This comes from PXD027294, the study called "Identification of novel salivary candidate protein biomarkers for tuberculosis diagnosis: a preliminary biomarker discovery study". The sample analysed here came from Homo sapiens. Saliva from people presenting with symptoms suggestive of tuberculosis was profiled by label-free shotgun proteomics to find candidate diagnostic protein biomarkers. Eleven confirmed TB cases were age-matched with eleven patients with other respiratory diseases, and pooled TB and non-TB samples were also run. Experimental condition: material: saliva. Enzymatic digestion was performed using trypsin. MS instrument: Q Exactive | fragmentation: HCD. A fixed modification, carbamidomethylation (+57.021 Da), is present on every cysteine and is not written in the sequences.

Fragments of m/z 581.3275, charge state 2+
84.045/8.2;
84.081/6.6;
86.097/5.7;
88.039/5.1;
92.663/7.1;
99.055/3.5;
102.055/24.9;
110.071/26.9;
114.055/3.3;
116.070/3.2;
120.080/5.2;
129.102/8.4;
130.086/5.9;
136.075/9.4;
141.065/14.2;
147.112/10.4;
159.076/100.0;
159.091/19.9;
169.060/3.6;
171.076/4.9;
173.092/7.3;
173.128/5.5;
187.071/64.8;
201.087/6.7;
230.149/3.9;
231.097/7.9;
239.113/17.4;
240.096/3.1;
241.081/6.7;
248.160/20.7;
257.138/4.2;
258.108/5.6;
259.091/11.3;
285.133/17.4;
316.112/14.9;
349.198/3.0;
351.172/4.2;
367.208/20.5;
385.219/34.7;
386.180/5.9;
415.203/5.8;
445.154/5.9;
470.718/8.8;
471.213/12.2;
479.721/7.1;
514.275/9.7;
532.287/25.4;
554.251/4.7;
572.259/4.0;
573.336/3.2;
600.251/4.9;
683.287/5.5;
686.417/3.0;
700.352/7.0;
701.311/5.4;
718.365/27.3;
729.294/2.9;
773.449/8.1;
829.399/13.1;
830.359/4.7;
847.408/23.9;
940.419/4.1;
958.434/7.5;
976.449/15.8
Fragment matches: 147.112 y1, 129.102 y1-H2O, 84.045 immonium Q-NH3, 773.449 y8, 84.081 immonium K-NH3, 130.086 y1-NH3, 86.097 immonium L/I, 258.108 b3-H2O, 171.076 b2-H2O, 573.336 y6, 686.417 y7
Top hit: STSLSLAQVGAK
Assignment confidence: good, 85%
Not ruled out: something else - speculative, 15%
Formula: C49H88N14O18 | Monoisotopic mass: 1160.6401 Da | Mass error: +0.3 ppm | Intensity explained: 9% | Cleavages seen: 4 of 11 | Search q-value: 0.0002 | From protein: Serpin B5 (SERPINB5, P36952) | Protein positions: 36-47 | Precursor neutral mass: 1160.640 Da | Termini: one end was not made by the enzyme